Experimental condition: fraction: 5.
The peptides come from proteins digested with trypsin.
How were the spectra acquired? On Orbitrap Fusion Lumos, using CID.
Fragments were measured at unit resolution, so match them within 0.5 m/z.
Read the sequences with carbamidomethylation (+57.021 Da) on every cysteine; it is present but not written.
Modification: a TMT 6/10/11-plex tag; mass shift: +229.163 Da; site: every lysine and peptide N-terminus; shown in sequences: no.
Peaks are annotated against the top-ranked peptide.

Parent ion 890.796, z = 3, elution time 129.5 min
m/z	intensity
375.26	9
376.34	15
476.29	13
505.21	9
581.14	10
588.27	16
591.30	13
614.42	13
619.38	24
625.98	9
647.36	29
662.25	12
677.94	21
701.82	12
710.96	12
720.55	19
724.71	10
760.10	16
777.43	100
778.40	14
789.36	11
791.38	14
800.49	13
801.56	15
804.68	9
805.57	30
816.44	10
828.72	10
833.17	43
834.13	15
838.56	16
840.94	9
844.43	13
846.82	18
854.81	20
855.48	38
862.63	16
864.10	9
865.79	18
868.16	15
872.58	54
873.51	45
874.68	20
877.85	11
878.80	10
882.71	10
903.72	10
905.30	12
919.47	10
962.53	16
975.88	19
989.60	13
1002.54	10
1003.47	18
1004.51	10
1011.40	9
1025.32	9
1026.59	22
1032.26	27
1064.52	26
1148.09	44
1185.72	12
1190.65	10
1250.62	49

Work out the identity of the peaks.
376.34 (y1), 505.21 (y2), 588.27 (b4), 619.38 (y3), 625.98 (b9^2+), 710.96 (y10^2+), 720.55 (y4), 805.57 (b12^2+), 816.44 (y5-NH3), 919.47 (b14^2+), 962.53 (y6), 1026.59 (b16^2+), 1064.52 (b8), 1148.09 (b18^2+), 1250.62 (b9)

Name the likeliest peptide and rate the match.
1) SVTADTEMWPVYVELTNEK: secure, 99%

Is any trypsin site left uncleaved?
No missed sites.

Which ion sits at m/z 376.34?
m/z 376.34, ion y1, the last residue (K), charge 1+.

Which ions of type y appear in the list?
y1, y2, y3, y4, y6 and y10.